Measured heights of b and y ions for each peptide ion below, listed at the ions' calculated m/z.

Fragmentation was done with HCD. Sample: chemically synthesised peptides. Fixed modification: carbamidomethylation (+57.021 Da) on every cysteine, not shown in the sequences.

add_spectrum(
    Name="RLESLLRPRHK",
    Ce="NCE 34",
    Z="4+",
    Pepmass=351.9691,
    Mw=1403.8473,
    mz=[147.113,270.192,284.172,374.568,399.235,403.759,420.255,434.772,440.273,460.301,486.267,503.817,537.326,561.349,568.338],
    int=[27,100,10,9,46,45,18,5,20,29,33,53,34,9,22],
    annotation=["y1+","b2+","y2+","b9+++","b3+","y6++","b10+++","b7++","y3+","y7++","b4+","y8++","y4+","b9++","y9++"]
)

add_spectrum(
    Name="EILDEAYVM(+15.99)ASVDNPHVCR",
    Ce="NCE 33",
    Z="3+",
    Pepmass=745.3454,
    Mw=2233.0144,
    mz=[175.119,243.134,286.142,334.668,335.150,356.218,391.690,434.218,449.203,471.245,498.738,542.254,571.277,577.772,651.290,668.330,671.325,700.824,782.356,782.373,817.874,882.396,897.400,939.909,996.451,996.468,1083.500,1154.537,1238.561,1301.573,1337.629,1400.641],
    int=[24,68,10,10,53,2,3,31,9,9,3,13,18,16,39,100,3,29,83,83,14,2,74,6,41,41,66,62,18,22,3,8],
    annotation=["y1+","b2+","y4++","y5++","y2+","b3+","y6++","y3+","y7++","b4+","y8++","y9++","y4+","y10++","y11++","y5+","b6+","y12++","y13++","y6+","y14++","y15++","y7+","y16++","y17++","y8+","y9+","y10+","b11+","y11+","b12+","y12+"]
)

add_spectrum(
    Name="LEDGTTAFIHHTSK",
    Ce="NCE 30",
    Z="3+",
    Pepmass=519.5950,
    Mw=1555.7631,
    mz=[147.113,234.145,243.134,305.159,335.193,358.161,435.235,470.754,472.251,521.277,571.801,600.312,609.310,657.826,722.347,869.463,940.500,1041.548],
    int=[22,9,39,2,5,5,3,8,16,18,9,27,22,100,46,20,16,8],
    annotation=["y1+","y2+","b2+","y5++","y3+","b3+","y7++","y8++","y4+","y9++","y10++","y11++","y5+","y12++","y13++","y7+","y8+","y9+"]
)

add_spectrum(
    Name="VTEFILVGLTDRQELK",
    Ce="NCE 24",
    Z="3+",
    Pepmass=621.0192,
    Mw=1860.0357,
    mz=[147.113,201.123,260.197,330.166,477.234,501.783,530.293,579.828,590.318,636.370,692.912,766.446,801.430,830.967,881.491,1059.579,1158.648],
    int=[7,28,4,4,3,3,10,11,3,34,29,56,4,100,55,5,3],
    annotation=["y1+","b2+","y2+","b3+","b4+","y8++","y9++","y10++","b5+","y11++","y12++","y13++","b14++","y14++","y15++","y9+","y10+"]
)

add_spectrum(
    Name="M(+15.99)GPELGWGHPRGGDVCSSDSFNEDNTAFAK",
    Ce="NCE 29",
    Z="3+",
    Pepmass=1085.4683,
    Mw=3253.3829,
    mz=[147.113,205.064,218.150,302.117,365.218,431.159,436.255,537.303,544.244,601.265,651.346,732.328,766.373,787.344,861.877,895.416,905.393,981.425,982.402,1006.423,1009.458,1137.490,1156.527,1206.020,1234.530,1243.559,1302.529,1327.570,1356.081,1358.586,1412.623,1445.593,1445.618,1525.670,1532.650],
    int=[17,14,29,6,29,29,9,7,34,6,28,24,15,14,14,12,10,45,11,21,22,100,8,18,50,30,14,22,91,15,21,17,17,9,14],
    annotation=["y1+","b2+","y2+","b3+","y3+","b4+","y4+","y5+","b5+","b6+","y6+","b14++","y7+","b7+","b16++","y8+","b17++","b9+","y18++","b19++","y9+","y21++","y10+","y22++","y23++","y11+","b24++","y24++","y25++","y12+","y26++","b27++","y13+","y28++","y14+"]
)

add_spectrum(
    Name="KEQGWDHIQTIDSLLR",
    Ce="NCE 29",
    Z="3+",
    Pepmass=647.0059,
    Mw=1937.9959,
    mz=[175.119,258.145,288.203,358.719,386.203,401.287,441.199,473.272,488.319,497.741,529.814,561.770,598.343,612.294,629.304,655.857,668.836,716.430,726.349,744.331,748.896,769.865,777.407,817.478,826.407,841.436,881.390,882.949,905.958,945.536,994.474,1058.620,1195.679,1310.706],
    int=[27,9,6,1,5,3,100,4,48,33,4,42,20,18,7,10,7,29,13,29,5,5,34,77,3,27,48,2,48,80,9,19,4,2],
    annotation=["y1+","b2+","y2+","y6++","b3+","y3+","b7++","y8++","y4+","b8++","y9++","b9++","y10++","b10++","b5+","y11++","b11++","y6+","b12++","b6+","y12++","b13++","y13++","y7+","b14++","y14++","b7+","b15++","y15++","y8+","b8+","y9+","y10+","y11+"]
)

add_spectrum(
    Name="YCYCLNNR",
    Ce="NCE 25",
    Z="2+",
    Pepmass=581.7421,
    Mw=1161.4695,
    mz=[175.119,289.162,324.101,338.663,403.205,420.195,487.165,500.210,516.289,647.195,676.320,760.279,839.383,874.322,988.365,999.414],
    int=[2,4,55,1,12,4,6,24,14,3,34,1,100,1,1,11],
    annotation=["y1+","y2+","b2+","y5++","y3+","y6++","b3+","y7++","y4+","b4+","y5+","b5+","y6+","b6+","b7+","y7+"]
)

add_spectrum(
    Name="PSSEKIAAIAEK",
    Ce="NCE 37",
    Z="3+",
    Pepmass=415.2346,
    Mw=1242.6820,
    mz=[147.113,185.092,272.124,276.155,321.676,347.193,401.167,460.277,529.262,531.314,602.351,715.435],
    int=[99,45,27,51,8,100,37,39,27,52,85,20],
    annotation=["y1+","b2+","b3+","y2+","b6++","y3+","b4+","y4+","b5+","y5+","y6+","y7+"]
)

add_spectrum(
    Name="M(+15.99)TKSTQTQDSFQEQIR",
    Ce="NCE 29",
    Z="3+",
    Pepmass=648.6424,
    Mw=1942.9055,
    mz=[175.119,249.090,288.203,337.185,347.165,377.185,397.689,410.719,416.262,454.235,461.719,464.217,511.749,519.232,545.304,562.748,565.265,575.778,626.302,636.282,673.363,693.324,764.833,794.371,820.431,848.418,898.942,907.463,922.430,1022.490,1037.457,1124.489,1150.549,1251.596],
    int=[32,8,18,6,9,5,12,9,27,3,5,5,2,13,66,10,8,3,2,2,100,37,2,17,55,3,1,66,7,96,7,3,15,6],
    annotation=["y1+","b2+","y2+","y5++","b6++","b3+","b7++","y6++","y3+","y7++","b8++","b4+","y8++","b9++","y4+","b10++","b5+","y9++","y10++","b11++","y5+","b6+","b13++","b7+","y6+","y14++","y15++","y7+","b8+","y8+","b9+","b10+","y9+","y10+"]
)

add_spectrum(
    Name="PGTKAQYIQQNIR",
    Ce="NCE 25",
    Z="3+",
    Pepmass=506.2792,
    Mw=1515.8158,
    mz=[155.081,175.119,256.129,265.656,288.203,292.164,329.685,373.695,384.224,386.227,402.246,430.237,455.261,467.759,494.267,530.305,558.296,583.320,615.317,631.354,658.363,681.878,710.389,746.383,771.447,859.467,934.510,987.526,1062.569,1133.606],
    int=[3,5,2,2,3,2,6,23,4,6,13,18,2,2,9,45,3,7,2,3,100,9,40,26,17,10,7,2,1,2],
    annotation=["b2+","y1+","b3+","y4++","y2+","b6++","y5++","b7++","b4+","y6++","y3+","b8++","b5+","y7++","b9++","y4+","b10++","b6+","b11++","y10++","y5+","y11++","y12++","b7+","y6+","b8+","y7+","b9+","y8+","y9+"]
)

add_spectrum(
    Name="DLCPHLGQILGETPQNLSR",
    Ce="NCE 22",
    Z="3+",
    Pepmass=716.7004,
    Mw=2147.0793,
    mz=[175.119,229.118,262.151,357.698,375.235,389.149,408.222,461.216,472.743,489.278,501.254,517.758,557.796,574.300,602.811,614.338,617.337,667.332,714.389,717.856,736.345,815.437,830.412,831.950,880.476,887.433,921.425,943.975,944.480,960.491,1001.501,1034.509,1114.585,1147.593,1204.614,1227.669,1333.657,1434.705],
    int=[2,5,6,33,2,7,16,10,2,5,6,32,15,24,14,2,3,23,100,49,2,27,1,1,13,1,19,5,17,10,69,40,9,18,6,1,7,10],
    annotation=["y1+","b2+","y2+","y6++","y3+","b3+","y7++","b8++","y8++","y4+","y9++","b9++","y10++","b10++","b11++","y11++","y5+","b12++","y6+","b13++","b6+","y7+","b15++","y15++","y16++","b16++","b8+","b17++","y8+","y17++","y9+","b9+","y10+","b10+","b11+","y11+","b12+","b13+"]
)

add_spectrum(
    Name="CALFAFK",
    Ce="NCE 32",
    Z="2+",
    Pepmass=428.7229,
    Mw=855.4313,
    mz=[147.113,232.075,256.647,294.181,313.189,345.159,365.218,492.228,512.287,563.265,625.371,696.408],
    int=[61,77,1,100,3,43,69,6,80,3,83,45],
    annotation=["y1+","b2+","y4++","y2+","y5++","b3+","y3+","b4+","y4+","b5+","y5+","y6+"]
)

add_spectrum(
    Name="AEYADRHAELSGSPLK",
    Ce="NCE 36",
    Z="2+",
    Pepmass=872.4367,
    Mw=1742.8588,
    mz=[147.113,201.087,260.197,357.250,364.150,444.282,457.709,501.303,522.231,578.773,588.335,597.833,622.289,650.799,694.315,701.419,706.315,772.397,830.462,843.374,914.411,1043.454,1156.538,1243.570,1300.592,1387.624],
    int=[51,18,33,100,7,10,8,7,44,27,6,16,7,10,16,8,22,7,5,9,19,43,17,8,8,34],
    annotation=["y1+","b2+","y2+","y3+","b3+","y4+","b8++","y5+","b9++","b10++","y6+","y11++","b11++","b12++","b13++","y7+","b6+","y14++","y8+","b7+","b8+","b9+","b10+","b11+","b12+","b13+"]
)

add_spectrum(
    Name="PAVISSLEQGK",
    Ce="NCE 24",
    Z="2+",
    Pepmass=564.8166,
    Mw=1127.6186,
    mz=[147.113,169.097,204.134,268.166,332.193,381.250,461.235,468.282,480.772,555.314,574.320,661.352,668.398,748.384,797.440,861.468,925.499,960.536,982.520,1031.573],
    int=[2,77,7,85,9,31,10,10,3,4,8,25,2,100,3,88,5,72,1,23],
    annotation=["y1+","b2+","y2+","b3+","y3+","b4+","y4+","b5+","y9++","b6+","y5+","y6+","b7+","y7+","b8+","y8+","b9+","y9+","b10+","y10+"]
)